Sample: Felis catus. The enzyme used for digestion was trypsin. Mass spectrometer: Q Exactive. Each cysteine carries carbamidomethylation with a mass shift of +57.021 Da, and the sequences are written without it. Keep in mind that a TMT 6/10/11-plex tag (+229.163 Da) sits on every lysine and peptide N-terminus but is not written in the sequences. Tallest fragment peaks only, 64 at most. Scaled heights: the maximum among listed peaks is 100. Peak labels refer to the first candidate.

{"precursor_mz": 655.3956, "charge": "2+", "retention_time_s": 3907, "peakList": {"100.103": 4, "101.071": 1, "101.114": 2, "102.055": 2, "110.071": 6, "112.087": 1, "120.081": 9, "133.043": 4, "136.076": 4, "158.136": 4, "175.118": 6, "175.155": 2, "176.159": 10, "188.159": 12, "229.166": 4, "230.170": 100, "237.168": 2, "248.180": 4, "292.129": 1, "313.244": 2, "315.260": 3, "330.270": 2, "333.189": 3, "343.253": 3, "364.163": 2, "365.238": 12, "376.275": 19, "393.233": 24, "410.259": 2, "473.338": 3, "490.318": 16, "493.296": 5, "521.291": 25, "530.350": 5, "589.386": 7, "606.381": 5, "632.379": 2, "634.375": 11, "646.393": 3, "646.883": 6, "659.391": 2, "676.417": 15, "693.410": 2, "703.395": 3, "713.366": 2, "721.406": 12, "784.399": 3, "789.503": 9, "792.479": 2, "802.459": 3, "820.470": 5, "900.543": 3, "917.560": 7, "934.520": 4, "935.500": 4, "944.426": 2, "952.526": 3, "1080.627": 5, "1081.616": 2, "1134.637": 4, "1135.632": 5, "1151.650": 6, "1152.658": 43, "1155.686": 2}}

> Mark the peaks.
immonium Q = 101.071; immonium Y = 136.076; tag ion = 230.170; a1 = 365.238; y1 = 376.275; b1 = 393.233; y2 = 490.318; a2 = 493.296; b2 = 521.291; y3 = 589.386; a3 = 606.381; b3 = 634.375; parent-H2O^2 = 646.393; parent-NH3^2 = 646.883; y4-NH3 = 659.391; y4 = 676.417; a4 = 693.410; b4-H2O = 703.395; b4 = 721.406; y5 = 789.503; a5 = 792.479; b5-H2O = 802.459; b5 = 820.470; y6 = 917.560; b6 = 934.520

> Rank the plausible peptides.
YQLSVNK (almost certain, 99%)